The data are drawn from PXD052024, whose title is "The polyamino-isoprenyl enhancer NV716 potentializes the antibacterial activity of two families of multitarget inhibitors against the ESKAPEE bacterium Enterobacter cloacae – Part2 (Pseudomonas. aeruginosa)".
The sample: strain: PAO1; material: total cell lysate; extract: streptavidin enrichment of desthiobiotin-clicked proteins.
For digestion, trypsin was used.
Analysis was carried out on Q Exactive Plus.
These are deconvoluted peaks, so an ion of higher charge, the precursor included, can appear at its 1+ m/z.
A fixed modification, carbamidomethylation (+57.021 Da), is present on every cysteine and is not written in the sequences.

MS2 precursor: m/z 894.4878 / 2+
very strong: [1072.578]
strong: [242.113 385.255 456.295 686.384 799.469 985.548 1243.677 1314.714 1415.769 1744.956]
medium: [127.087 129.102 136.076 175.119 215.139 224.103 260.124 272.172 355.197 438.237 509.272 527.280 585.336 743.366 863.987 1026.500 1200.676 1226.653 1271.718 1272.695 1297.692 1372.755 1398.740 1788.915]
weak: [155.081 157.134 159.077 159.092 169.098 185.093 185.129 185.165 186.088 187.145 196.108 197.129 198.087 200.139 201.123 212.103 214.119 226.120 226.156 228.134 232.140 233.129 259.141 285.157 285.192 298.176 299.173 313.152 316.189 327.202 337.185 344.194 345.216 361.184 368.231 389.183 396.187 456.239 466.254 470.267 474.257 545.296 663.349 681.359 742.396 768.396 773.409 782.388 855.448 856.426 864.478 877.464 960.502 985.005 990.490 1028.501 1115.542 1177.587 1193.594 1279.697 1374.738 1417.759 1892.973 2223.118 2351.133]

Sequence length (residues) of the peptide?
Residues: 16.

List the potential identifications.
GTTLTAK[+43.0058]SWLTEAPLR - probable, 90%

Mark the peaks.
b2 (159.08); W immonium (159.09); internal-AP (169.10); y1 (175.12); internal-TL-28 (187.15); internal-TL-18 (197.13); internal-TL (215.14); b3-18 (242.11); internal-K[+43.0058]S (259.14); b3 (260.12); internal-TTL-18 (298.18); internal-TTL (316.19); internal-TAK[+43.0058] (344.19); b4-18 (355.20); y3-17 (368.23); y3 (385.26); b5-18 (456.24); y4 (456.30); b5 (474.26); b6-18 (527.28); b6 (545.30); y5 (585.34); y6 (686.38); y7 (799.47); y8 (985.55); y9 (1072.58); y10-17 (1226.65); y10 (1243.68); y11-17 (1297.69); y11 (1314.71); y12-17 (1398.74); y12 (1415.77)